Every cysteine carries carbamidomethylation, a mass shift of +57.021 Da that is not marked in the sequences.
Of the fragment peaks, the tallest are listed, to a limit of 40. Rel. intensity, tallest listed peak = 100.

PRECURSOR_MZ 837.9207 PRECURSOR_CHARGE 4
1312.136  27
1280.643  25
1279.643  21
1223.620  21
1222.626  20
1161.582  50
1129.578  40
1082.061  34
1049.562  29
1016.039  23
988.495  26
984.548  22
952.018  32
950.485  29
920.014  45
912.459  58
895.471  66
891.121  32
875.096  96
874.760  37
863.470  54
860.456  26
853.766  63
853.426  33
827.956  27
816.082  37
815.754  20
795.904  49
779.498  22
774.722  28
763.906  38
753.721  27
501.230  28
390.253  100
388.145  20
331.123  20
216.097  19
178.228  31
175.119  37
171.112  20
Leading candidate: LGSQDLLNWCMQIAKGM[+15.9949]SYLEDVRLVHR
Probability correct: 0.90
Modifications: oxidation on M17
Precursor mass error: -1.2 ppm
Backbone bonds with an ion: 12 of 27
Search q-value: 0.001
From protein: Receptor tyrosine-protein kinase erbB-2 (ERBB2, P04626)
Precursor neutral mass: 3347.654 Da
Order not fixed by the main ion series: L1-G2, S3-Q4, N8-W9, C10-M11, A14-K15, G16-D22, V23-H27
Ions assigned: 175.119 is y_1; 779.498 is y_6; 390.253 is y_6(2+); 795.904 is y_13(2+); 895.471 is y_15(2+); 952.018 is y_16(2+); 1016.039 is y_17(2+); 1161.582 is y_19(2+); 774.722 is y_19(3+); 874.760 is y_21(3+); 912.459 is y_22(3+); 988.495 is y_24(3+); 171.112 is b_2; 501.230 is b_5; 763.906 is y_13-CH4SO(2+); 863.470 is y_15-CH4SO(2+); 920.014 is y_16-CH4SO(2+); 1129.578 is y_19-CH4SO(2+); 216.097 is internal SQ; 331.123 is internal SQD; 388.145 is internal GSQD; 875.096 is y_21(3+) iso1

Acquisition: Biological source: Homo sapiens. Peptides were generated by digestion with trypsin. Precursors were fragmented using HCD; instrument: Orbitrap Fusion.